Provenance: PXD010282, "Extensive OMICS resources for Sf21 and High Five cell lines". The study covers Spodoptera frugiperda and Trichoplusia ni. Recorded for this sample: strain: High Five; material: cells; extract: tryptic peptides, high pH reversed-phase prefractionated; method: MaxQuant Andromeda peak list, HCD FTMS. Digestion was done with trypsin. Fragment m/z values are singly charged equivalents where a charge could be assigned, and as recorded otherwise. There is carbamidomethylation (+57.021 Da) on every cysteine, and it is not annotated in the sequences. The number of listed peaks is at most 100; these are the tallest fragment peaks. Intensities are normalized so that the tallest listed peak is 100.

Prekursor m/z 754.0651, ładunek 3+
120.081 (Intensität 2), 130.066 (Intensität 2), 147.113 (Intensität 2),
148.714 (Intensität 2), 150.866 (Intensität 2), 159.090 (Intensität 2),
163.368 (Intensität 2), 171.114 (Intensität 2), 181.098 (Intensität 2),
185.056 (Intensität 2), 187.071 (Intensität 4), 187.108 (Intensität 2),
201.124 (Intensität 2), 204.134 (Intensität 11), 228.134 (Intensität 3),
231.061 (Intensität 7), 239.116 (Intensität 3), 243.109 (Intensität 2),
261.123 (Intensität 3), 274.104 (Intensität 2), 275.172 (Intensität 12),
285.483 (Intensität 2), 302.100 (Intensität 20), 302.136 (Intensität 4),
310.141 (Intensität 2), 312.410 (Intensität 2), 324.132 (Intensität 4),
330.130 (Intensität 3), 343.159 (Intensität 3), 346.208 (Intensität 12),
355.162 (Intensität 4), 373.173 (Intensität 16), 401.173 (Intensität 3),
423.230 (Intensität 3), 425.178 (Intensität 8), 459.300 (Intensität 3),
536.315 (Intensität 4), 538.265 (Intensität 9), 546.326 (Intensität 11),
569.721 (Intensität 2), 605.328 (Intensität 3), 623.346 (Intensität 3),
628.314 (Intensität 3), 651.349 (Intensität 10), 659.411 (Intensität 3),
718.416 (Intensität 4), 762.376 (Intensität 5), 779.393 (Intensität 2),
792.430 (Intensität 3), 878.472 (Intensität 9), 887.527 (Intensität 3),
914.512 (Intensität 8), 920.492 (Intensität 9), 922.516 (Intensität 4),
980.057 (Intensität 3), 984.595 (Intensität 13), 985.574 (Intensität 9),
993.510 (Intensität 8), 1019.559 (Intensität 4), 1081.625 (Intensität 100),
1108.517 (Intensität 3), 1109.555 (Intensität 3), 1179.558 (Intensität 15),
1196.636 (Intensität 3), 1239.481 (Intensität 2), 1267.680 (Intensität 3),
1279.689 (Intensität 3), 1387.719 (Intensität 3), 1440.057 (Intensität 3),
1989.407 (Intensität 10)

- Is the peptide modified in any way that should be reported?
  Yes, it carries deamidation on N2.

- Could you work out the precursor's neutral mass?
  2259.173 Da [(m/z − 1.00728) × 3].

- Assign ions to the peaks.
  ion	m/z
y1	147.11
b2	187.07
y2-NH3	187.11
int(LS)	201.12
y2	204.13
int(VQ)	228.13
int(N[Deamidated]D)	231.06
int(TH)	239.12
a3	274.10
y3	275.17
b3	302.10
int(DPP)	310.14
int(HAD)	324.13
int(N[Deamidated]DV)	330.13
int(DVQ)	343.16
y4	346.21
a4	373.17
b4	401.17
int(THAD)	425.18
y5	459.30
y6	546.33
y7	659.41
y9	887.53
y19^2+	980.06
b9	993.51
y11	1081.63
b11	1179.56
y12	1196.64
y13	1267.68
y14-NH3	1387.72

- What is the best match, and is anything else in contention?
  AN[Deamidated]DVQLLTHADPPDLLSIAAGK - 98%

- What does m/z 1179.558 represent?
  The annotation at m/z 1179.558 is b11, which stands for the first 11 residues (ANDVQLLTHAD), charge 1+.